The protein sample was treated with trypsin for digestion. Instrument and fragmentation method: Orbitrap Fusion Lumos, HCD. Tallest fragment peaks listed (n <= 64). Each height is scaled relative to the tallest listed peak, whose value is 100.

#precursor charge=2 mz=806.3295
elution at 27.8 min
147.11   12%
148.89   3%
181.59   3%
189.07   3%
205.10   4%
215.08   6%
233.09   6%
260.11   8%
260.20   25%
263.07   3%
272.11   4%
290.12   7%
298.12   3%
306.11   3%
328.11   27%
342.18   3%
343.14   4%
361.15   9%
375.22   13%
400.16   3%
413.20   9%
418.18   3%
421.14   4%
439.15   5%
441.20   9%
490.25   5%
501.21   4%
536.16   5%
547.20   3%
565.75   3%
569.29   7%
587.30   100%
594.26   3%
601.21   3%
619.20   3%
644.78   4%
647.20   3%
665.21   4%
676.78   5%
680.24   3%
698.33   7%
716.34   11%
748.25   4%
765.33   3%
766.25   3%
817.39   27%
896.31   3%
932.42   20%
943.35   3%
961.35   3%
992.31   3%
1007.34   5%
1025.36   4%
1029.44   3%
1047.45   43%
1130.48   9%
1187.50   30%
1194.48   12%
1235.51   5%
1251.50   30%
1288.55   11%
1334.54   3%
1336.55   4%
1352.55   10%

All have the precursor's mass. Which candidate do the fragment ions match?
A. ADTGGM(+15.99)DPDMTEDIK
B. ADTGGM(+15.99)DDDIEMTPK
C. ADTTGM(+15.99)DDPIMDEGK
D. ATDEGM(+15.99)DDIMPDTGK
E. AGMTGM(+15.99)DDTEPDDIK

E, sequence AGMTGM(+15.99)DDTEPDDIK. Matches among the b and y ions: 4 for A, 1 for B, 1 for C, 1 for D and 19 for E.

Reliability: 99%
Peak labels: {"147.11": "y1", "189.07": "int(GM)", "205.10": "int(MT-CO)", "215.08": "int(MT-H2O)", "233.09": "int(MT)", "260.11": "b3", "260.20": "y2", "263.07": "int(M(+15.99)D)", "272.11": "int(GMT-H2O)", "290.12": "int(GMT)", "306.11": "int(TGM(+15.99))", "328.11": "int(PDD)", "343.14": "b4-H2O", "361.15": "b4", "375.22": "y3", "400.16": "b5-H2O", "418.18": "b5", "421.14": "int(TGM(+15.99)D)", "441.20": "int(PDDI)", "490.25": "y4", "501.21": "b6-CH4SO", "547.20": "b6-H2O", "569.29": "y5-H2O", "587.30": "y5", "644.78": "y12-CH4SO²⁺", "676.78": "y12²⁺", "680.24": "b7", "698.33": "y6-H2O", "716.34": "y6", "817.39": "y7", "896.31": "b9", "932.42": "y8", "961.35": "b10-CH4SO", "1007.34": "b10-H2O", "1025.36": "b10", "1029.44": "y9-H2O", "1047.45": "y9", "1130.48": "y10-CH4SO", "1187.50": "y11-CH4SO", "1194.48": "y10", "1251.50": "y11", "1288.55": "y12-CH4SO", "1334.54": "y12-H2O", "1352.55": "y12"}